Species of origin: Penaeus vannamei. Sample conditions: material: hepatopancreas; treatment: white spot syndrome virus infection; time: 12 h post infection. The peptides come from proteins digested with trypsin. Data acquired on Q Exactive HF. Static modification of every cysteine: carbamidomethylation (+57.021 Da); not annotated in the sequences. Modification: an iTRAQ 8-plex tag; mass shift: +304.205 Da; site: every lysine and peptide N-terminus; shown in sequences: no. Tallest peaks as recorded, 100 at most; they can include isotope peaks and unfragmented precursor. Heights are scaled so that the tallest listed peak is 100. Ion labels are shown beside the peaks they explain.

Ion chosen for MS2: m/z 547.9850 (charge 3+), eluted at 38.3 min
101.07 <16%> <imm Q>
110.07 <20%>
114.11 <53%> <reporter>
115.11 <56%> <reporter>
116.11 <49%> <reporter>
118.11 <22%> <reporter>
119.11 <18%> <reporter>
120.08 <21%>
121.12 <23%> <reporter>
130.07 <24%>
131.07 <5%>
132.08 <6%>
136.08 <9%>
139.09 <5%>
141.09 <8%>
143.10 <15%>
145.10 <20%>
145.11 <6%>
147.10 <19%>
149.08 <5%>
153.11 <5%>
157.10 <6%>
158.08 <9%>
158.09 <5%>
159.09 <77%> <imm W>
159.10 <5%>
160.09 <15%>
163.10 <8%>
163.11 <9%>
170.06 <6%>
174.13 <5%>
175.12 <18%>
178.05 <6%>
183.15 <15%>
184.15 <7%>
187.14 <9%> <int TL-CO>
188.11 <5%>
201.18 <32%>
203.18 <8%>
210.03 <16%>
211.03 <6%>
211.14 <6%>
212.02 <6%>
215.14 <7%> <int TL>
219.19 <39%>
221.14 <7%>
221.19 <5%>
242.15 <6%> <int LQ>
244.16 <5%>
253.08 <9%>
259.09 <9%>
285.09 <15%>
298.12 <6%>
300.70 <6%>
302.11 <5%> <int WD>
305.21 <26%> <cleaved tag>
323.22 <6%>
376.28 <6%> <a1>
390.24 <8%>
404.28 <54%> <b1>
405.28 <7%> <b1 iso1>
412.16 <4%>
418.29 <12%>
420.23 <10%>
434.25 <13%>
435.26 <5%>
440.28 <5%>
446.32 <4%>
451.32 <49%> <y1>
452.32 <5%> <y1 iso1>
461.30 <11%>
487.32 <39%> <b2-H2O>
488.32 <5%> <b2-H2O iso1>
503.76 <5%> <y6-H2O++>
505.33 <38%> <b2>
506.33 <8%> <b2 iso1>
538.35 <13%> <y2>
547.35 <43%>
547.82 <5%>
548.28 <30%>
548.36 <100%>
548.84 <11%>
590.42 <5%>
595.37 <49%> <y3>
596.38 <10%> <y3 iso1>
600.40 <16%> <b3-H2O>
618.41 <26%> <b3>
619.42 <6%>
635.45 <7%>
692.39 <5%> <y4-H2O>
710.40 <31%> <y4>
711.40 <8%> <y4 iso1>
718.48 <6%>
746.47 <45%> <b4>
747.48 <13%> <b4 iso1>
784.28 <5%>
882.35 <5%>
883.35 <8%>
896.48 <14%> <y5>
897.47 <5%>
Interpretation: VTLQWDGSK
How sure: secure, 99%
Alternative assignments: none close
Chemical formula: C60[13C]14H120N18[15N]2O21
Theoretical neutral mass: 1640.9347 Da
Error: -0.9 ppm
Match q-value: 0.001
Protein match: Beta-1,3-glucan-binding protein (C7M84_006714, A0A3R7PKG4)
Order not shown by the fragments: none